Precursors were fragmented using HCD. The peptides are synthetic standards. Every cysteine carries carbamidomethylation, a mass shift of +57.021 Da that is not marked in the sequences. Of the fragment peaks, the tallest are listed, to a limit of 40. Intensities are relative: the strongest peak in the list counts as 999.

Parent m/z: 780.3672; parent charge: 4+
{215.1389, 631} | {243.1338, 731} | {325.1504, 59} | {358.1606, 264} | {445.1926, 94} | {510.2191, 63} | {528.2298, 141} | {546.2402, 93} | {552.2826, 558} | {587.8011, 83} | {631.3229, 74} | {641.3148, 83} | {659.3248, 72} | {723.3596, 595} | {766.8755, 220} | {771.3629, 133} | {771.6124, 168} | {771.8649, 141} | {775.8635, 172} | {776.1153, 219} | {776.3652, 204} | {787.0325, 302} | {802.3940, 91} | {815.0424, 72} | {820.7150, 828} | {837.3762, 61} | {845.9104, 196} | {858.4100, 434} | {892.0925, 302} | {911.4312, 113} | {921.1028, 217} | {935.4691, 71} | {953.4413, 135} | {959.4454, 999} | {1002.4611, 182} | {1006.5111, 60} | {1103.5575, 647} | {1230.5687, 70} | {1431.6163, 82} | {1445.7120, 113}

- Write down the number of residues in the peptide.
  30 residues long.

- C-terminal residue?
  That is lysine (K).

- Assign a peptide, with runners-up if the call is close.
  LEDSTITGSHQQMSASPSSAPAEEATEKTK (prob. 99%)

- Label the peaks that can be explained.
  215.14: a2; 243.13: b2; 358.16: b3; 445.19: b4; 528.23: b5-H2O; 546.24: b5; 552.28: y10²⁺; 587.80: y11²⁺; 631.32: y12²⁺; 641.31: b6-H2O; 659.32: b6; 723.36: y14²⁺; 766.88: y15²⁺; 775.86: precursor-H2O⁴⁺; 776.12: precursor-NH3⁴⁺; 776.37: precursor-NH3⁴⁺ iso1; 787.03: y23³⁺; 802.39: y16²⁺; 820.72: y24³⁺; 837.38: b16²⁺; 845.91: y17²⁺; 858.41: y25³⁺; 892.09: y26³⁺; 911.43: y18²⁺; 921.10: y27³⁺; 935.47: y8; 959.45: y28³⁺; 1002.46: y29³⁺; 1006.51: y9; 1103.56: y10; 1230.57: y24²⁺; 1445.71: y14

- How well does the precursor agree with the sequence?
  Theoretical m/z 780.3675; mass error -0.4 ppm.

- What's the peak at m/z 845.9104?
  Ion y17²⁺ is the peak at m/z 845.9104: the last 17 residues (SASPSSAPAEEATEKTK), charge 2+.

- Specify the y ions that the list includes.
  y8, y9, y10, y11, y12, y14, y15, y16, y17, y18, y23, y24, y25, y26, y27, y28 and y29.

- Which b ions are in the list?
  b2, b3, b4, b5, b6 and b16.